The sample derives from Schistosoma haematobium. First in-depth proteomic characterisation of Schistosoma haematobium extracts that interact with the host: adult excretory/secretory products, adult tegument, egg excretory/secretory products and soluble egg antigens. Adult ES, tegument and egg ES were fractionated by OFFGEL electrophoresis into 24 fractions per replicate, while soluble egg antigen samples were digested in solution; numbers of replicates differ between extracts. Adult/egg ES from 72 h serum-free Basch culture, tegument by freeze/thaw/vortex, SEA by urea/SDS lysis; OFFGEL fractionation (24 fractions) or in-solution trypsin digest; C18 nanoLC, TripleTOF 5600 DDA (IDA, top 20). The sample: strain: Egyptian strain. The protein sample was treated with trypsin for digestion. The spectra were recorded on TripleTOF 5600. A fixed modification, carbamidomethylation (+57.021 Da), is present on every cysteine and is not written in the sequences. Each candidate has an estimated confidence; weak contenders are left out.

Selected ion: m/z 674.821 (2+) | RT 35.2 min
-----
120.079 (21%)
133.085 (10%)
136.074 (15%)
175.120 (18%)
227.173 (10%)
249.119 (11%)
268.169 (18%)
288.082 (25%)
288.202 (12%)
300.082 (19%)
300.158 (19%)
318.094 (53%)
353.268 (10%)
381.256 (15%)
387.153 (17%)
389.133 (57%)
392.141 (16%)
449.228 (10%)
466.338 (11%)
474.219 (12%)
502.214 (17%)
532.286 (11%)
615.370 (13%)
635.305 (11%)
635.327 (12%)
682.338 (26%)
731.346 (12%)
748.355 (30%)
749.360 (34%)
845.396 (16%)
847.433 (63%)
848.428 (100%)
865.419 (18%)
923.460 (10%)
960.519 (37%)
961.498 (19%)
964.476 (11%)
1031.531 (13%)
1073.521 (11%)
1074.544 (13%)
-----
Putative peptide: DSDAIVNWCLR (confidence 0.99)
Matched intensity: 41%
Backbone bonds with an ion: 6 of 10
Organism: Schistosoma haematobium
Observed mass: 1347.627 Da
Order taken from the database: D1-D3, N7-C9
Peak labels:
-----
120.079 (21%) = ?
133.085 (10%) = ?
136.074 (15%) = ?
175.120 (18%) = y1
227.173 (10%) = ?
249.119 (11%) = ?
268.169 (18%) = ?
288.082 (25%) = ?
288.202 (12%) = y2
300.082 (19%) = b3-H2O
300.158 (19%) = int DAI
318.094 (53%) = b3
353.268 (10%) = ?
381.256 (15%) = ?
387.153 (17%) = ?
389.133 (57%) = b4
392.141 (16%) = ?
449.228 (10%) = ?
466.338 (11%) = ?
474.219 (12%) = a5
502.214 (17%) = b5
532.286 (11%) = ?
615.370 (13%) = ?
635.305 (11%) = ?
635.327 (12%) = ?
682.338 (26%) = ?
731.346 (12%) = ?
748.355 (30%) = y5
749.360 (34%) = ?
845.396 (16%) = ?
847.433 (63%) = y6
848.428 (100%) = ?
865.419 (18%) = ?
923.460 (10%) = ?
960.519 (37%) = y7
961.498 (19%) = ?
964.476 (11%) = ?
1031.531 (13%) = y8
1073.521 (11%) = ?
1074.544 (13%) = ?
-----